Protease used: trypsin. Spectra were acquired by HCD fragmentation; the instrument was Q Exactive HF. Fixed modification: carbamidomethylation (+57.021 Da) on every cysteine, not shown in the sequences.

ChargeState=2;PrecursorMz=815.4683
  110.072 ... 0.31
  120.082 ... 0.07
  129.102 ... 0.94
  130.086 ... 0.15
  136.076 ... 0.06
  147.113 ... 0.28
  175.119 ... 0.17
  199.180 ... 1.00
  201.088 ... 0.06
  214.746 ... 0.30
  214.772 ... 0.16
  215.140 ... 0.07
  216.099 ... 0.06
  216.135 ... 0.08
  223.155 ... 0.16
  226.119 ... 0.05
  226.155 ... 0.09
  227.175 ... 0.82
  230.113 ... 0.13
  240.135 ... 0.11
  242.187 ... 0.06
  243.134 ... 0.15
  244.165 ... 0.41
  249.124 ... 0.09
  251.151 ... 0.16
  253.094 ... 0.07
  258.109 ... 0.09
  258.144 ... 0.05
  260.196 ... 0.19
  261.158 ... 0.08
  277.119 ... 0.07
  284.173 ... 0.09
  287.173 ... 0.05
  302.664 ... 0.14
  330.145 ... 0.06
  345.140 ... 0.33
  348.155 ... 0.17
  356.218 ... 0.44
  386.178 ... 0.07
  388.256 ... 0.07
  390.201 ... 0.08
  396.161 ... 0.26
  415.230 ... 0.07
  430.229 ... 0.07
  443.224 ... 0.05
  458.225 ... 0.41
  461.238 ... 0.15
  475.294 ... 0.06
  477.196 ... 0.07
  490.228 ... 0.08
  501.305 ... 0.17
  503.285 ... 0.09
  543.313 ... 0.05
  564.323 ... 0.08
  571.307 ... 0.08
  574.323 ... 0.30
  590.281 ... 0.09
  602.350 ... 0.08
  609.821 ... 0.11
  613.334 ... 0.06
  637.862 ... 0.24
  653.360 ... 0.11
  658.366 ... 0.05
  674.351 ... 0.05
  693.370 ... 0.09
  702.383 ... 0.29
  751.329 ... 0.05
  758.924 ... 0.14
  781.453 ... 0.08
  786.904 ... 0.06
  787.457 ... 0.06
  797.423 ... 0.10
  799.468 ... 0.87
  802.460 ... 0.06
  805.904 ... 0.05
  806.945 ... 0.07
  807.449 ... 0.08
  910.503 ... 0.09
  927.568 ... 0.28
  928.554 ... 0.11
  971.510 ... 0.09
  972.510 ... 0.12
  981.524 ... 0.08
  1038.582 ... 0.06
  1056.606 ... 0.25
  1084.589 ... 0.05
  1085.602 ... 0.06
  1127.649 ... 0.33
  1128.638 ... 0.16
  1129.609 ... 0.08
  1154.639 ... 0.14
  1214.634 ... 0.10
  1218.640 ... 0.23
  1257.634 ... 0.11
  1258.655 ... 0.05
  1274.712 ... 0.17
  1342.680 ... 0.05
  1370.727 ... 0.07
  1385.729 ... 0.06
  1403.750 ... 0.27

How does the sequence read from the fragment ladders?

The precursor, m/z 815.4683 with charge state 2+, has neutral mass 1628.922 Da.

y ladder (C-terminus first), start = water + proton (19.018):
y1 147.113: +128.095 = K
y2 260.196: +113.083 = L/I
y3 388.256: +128.060 = Q
y 799.468: +411.212 = residues not identified by this step
y 927.568: +128.100 = K
y 1127.649: +200.081 = a gap that fits A + E (order open)
y 1274.712: +147.063 = F
y 1403.750: +129.038 = E
Last y ion to MH+: 226.18 = a mass that would fit L/I + L/I

The b-ion series, read from the N-terminus, with a start of 1.007 (one proton):
b2 227.175: +226.168 = a mass that would fit L/I + L/I
b3 356.218: +129.043 = E
b4 503.285: +147.067 = F
b5 574.323: +71.038 = A
b 1056.606: +482.283 = residues not identified by this step
b 1370.727: +314.121 = a gap that fits Q + W (order open)
Delta mass, final b ion to full peptide (MH+ minus water): 241.19 = a gap that fits K + L/I (order open)

b 574.323 plus y 927.568 differs from the neutral mass plus two protons by 129.05 = E
b 1056.606 plus y 799.468 differs from the neutral mass plus two protons by 225.14 = a gap that fits K + P (order open)
b 1056.606 plus y 388.256 differs from the neutral mass plus two protons by 186.07 = a gap that fits W, or A + D, or E + G (order open)

Result: [226.168 Da]EFAEK[225.14 Da][186.07 Da]QLK, incomplete where a mass is shown. Each L may be isoleucine.

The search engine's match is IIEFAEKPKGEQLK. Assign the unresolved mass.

226.168: II, 226.168 by calculation
225.14: PK, 225.148 by calculation
186.07: GE, 186.064 by calculation
The whole peptide comes to 1628.914 Da, against 1628.922 measured.

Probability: 0.99
Matched peaks:
120.082  immonium F
129.102  y1-H2O
130.086  y1-NH3
147.113  y1
199.180  a2
201.088  internal-AE
215.140  internal-IE-CO
226.155  internal-KP
227.175  b2
230.113  internal-EQ-CO
240.135  internal-EK-H2O
242.187  y2-H2O
243.134  internal-IE
249.124  internal-EF-CO
258.109  internal-EQ
258.144  internal-EK
260.196  y2
277.119  internal-EF
330.145  internal-EFA-H2O
348.155  internal-EFA
356.218  b3
388.256  y3
390.201  internal-IEF
443.224  internal-KGEQ
461.238  internal-IEFA
475.294  a4
477.196  internal-EFAE
503.285  b4
564.323  y10 2+
574.323  b5
613.334  b11-NH3 2+
637.862  y11 2+
653.360  internal-PKGEQL
693.370  y12-H2O 2+
702.383  y12 2+
758.924  y13 2+
781.453  y7-H2O
799.468  y7
806.945  precursor-NH3 2+
807.449  precursor-NH3 2+ iso1
910.503  b8-H2O
927.568  y8
1056.606  b9
1127.649  y10
1274.712  y11
1370.727  b12
1385.729  y12-H2O
1403.750  y12